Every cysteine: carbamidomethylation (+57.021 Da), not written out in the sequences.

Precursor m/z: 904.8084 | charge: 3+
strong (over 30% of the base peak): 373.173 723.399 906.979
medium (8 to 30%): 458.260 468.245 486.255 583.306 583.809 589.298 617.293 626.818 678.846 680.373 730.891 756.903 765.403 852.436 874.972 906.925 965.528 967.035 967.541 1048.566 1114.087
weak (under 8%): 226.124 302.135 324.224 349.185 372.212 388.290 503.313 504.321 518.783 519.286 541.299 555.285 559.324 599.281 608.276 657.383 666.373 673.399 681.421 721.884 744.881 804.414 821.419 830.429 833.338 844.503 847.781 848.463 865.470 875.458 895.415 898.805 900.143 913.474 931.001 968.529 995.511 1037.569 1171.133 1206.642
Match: TAEALMYGKPILATSEALEGYDIKK
How sure: 99%
Other possibilities: -
Mods: none; Formula: C122H198N28O39S; Precursor mass error: -2.1 ppm; Bond coverage: 15 of 24; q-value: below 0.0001; Precursor neutral mass: 2711.403 Da; Residues whose order the peaks leave open: T1-E3, G8-A13, I23-K25
Ions assigned: 302.135 [b3], 324.224 [PIL internal], 349.185 [YGK internal], 373.173 [b4], 388.290 [y3], 458.260 [a5], 468.245 [b5-H2O], 486.255 [b5], 503.313 [y4], 518.783 [y9^2], 519.286 [y9^2 isotope], 583.306 [y10^2], 583.809 [y10^2 isotope], 589.298 [a6], 599.281 [b6-H2O], 617.293 [b6], 626.818 [y11^2], 666.373 [y5], 680.373 [b13^2], 721.884 [b14-H2O^2], 723.399 [y6], 730.891 [b14^2], 765.403 [b15-H2O^2], 830.429 [b16-NH3^2], 852.436 [y7], 865.470 [y16-H2O^2], 898.805 [prec-H2O^3], 931.001 [b18^2], 965.528 [y8], 967.035 [y18^2], 967.541 [y18^2 isotope], 995.511 [b19^2], 1048.566 [y19^2], 1114.087 [y20^2]

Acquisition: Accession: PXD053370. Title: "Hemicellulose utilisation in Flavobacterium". Sample from Flavobacterium sp. F52. Sample details: strain: DSM2064 (UW101); material: whole cells; medium: minimal A medium with xyloglucan. Digestion: trypsin. The instrument in this experiment was Orbitrap Fusion.